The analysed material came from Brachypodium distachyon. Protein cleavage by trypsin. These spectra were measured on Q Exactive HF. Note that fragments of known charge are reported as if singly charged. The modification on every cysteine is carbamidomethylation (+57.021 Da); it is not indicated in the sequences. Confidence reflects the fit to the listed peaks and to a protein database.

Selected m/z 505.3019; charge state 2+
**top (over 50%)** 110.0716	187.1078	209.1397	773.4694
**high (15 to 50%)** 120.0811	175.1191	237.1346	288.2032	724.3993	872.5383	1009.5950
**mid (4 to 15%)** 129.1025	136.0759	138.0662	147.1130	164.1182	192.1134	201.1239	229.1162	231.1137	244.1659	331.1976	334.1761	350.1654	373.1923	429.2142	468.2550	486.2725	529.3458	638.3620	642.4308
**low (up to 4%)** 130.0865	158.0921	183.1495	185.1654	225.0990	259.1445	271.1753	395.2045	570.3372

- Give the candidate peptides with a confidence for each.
  HVMLQLLR
Probability: 0.99

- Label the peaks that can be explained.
  110.0716: imm. H
158.0921: y1-NH3
175.1191: y1
209.1397: a2
237.1346: b2
271.1753: y2-NH3
288.2032: y2
350.1654: b3-H2O
373.1923: int(MLQ)
486.2725: int(MLQL)
529.3458: y4
642.4308: y5
773.4694: y6
872.5383: y7
1009.5950: parent

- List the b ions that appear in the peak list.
  b2.

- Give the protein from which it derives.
  Glucose-1-phosphate adenylyltransferase (LOC100832788, I1I399), residues 304 to 311.

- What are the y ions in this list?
  y1, y2, y4, y5, y6 and y7.